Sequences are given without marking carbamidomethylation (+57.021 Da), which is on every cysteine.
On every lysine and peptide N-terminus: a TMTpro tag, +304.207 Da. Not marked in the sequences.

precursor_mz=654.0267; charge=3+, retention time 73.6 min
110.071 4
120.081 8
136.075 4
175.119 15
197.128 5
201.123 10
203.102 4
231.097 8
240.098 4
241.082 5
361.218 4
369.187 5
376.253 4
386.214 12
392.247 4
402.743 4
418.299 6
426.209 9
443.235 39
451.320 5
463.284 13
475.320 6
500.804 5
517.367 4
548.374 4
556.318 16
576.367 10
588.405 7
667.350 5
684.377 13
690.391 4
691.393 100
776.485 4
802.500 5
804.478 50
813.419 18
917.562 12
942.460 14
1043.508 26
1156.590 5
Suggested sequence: SALDLLTEEQIGPNR
Confidence: firm
Modifications: only the fixed ones
Chemical formula: C78[13C]7H143N21[15N]2O29
Explained intensity: 80%
Cleavages seen: 13 of 14
Organism: Homo sapiens
Measured neutral mass: 1959.058 Da
Residues whose order the peaks leave open: P13-N14
Marked peaks: 175.12 (y1), 386.21 (y3), 443.24 (y4), 556.32 (y5), 684.38 (y6), 813.42 (y7), 942.46 (y8), 1043.51 (y9), 1156.59 (y10), 392.25 (b1), 463.28 (b2), 576.37 (b3), 691.39 (b4), 804.48 (b5), 917.56 (b6), 369.19 (y3-NH3), 426.21 (y4-NH3), 667.35 (y6-NH3), 548.37 (a3), 776.49 (a5), 203.10 (internal TE-CO), 231.10 (internal TE)

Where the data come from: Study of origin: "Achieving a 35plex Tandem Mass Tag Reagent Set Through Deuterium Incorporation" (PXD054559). Derived from Homo sapiens. Sample details: material: cells. Protease for the digest: trypsin. Frag. method: HCD.